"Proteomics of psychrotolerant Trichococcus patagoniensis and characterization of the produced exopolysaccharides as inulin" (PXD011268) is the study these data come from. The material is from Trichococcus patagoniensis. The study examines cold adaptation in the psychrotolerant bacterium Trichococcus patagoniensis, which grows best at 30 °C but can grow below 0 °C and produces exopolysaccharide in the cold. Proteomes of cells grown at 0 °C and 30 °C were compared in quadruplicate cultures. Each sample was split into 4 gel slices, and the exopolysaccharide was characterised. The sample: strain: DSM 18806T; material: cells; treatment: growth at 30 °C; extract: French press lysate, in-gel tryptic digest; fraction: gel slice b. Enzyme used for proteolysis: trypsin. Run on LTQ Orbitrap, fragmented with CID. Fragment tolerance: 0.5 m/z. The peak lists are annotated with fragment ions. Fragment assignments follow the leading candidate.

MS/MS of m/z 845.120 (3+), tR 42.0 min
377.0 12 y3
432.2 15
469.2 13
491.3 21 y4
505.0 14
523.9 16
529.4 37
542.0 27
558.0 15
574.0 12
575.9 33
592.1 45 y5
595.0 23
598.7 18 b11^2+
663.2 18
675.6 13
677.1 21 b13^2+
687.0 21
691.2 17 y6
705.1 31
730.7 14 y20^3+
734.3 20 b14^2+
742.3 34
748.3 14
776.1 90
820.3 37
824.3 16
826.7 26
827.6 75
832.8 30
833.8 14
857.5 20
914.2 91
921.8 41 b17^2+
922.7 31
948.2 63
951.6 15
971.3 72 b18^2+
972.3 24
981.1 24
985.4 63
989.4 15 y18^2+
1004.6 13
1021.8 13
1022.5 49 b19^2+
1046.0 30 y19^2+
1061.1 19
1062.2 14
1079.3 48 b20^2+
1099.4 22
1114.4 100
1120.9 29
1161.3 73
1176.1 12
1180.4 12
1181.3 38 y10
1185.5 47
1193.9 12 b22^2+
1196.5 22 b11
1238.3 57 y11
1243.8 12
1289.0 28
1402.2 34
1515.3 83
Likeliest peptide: LTEVLGDKVQIVGDDLFVTNTEK
Probability correct: 99%
Runners-up: n/a
PTMs: none
Chemical formula: C112H185N27O39
Theoretical neutral mass: 2532.3323 Da
Matched intensity: 27%
Bonds covered: 12 of 22
Protein: Enolase (eno, A0A2T5IN80)
Protein's organism: Trichococcus patagoniensis